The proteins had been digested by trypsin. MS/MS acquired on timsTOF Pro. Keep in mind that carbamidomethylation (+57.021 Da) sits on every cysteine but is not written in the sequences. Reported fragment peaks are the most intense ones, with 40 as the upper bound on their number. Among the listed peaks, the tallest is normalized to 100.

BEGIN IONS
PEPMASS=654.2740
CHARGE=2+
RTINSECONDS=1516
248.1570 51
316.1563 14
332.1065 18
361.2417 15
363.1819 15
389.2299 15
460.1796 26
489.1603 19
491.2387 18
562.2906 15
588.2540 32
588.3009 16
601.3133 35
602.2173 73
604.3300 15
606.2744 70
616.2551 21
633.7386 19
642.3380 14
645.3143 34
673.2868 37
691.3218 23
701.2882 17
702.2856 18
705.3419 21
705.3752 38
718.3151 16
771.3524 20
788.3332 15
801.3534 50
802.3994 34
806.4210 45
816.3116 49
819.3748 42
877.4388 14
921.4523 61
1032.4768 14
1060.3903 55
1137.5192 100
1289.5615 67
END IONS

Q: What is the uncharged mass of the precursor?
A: 1306.533 Da, the result of (m/z minus 1.00728) times 2.

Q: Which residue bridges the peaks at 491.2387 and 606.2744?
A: The residue matching the gap of 115.0357 is aspartate (D), residue mass 115.0269.

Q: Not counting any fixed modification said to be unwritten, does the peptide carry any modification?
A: Yes. Reportable: cyclisation to pyroglutamate on the N-terminus.

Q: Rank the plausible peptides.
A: (-17.03)-QDDFNVDENTK - high, 99%

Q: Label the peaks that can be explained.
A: y2 248.1570, b4 489.1603, y4 491.2387, y5-18 588.2540, y5 606.2744, b6 702.2856, y6 705.3419, y7 819.3748, b9 1060.3903

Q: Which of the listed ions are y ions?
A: y2, y4, y5, y6 and y7.

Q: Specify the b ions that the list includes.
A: b4, b6 and b9.